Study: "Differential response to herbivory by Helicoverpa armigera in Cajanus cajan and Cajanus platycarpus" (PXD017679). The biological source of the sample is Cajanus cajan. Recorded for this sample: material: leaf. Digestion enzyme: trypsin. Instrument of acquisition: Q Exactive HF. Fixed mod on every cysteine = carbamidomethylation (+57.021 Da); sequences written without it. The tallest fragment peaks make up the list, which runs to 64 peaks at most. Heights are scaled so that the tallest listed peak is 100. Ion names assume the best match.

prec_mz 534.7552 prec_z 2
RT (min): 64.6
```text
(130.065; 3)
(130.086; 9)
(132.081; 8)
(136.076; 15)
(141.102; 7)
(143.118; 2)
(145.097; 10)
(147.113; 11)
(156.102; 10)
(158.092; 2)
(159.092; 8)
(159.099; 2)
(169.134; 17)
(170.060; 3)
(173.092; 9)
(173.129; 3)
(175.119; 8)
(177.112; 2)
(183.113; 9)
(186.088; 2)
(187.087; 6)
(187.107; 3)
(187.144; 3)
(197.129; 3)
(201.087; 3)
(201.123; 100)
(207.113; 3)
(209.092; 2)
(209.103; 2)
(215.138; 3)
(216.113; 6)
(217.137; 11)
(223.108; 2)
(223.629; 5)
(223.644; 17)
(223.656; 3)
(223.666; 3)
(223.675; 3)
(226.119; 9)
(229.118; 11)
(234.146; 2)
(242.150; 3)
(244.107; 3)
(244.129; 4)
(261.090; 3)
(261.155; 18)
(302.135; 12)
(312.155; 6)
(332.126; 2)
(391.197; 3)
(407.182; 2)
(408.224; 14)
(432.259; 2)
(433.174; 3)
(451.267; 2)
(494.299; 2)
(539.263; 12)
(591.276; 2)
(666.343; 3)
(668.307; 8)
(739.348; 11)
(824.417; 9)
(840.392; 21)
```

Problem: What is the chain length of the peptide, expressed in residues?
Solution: Length: 9 residues.

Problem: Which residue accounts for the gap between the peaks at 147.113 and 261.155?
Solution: A gap of 114.042 fits asparagine (N), residue mass 114.043.

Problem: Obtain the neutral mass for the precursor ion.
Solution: 1067.496 Da = 2 × (m/z − 1.00728).

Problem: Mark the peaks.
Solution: y1-NH3 = 130.086, int(TA-CO) = 145.097, y1 = 147.113, int(TA) = 173.092, int(IT-CO) = 187.144, int(IT-H2O) = 197.129, int(AE) = 201.087, a2 = 201.123, int(IT) = 215.138, b2 = 229.118, y2-NH3 = 244.129, int(EM) = 261.090, y2 = 261.155, int(TAE) = 302.135, b3-H2O = 312.155, int(AEM) = 332.126, y3-NH3 = 391.197, y3 = 408.224, int(TAEM) = 433.174, y4 = 539.263, y5 = 668.307, y6 = 739.348, y7 = 840.392

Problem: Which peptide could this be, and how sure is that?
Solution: DITAEMFNK [0.99]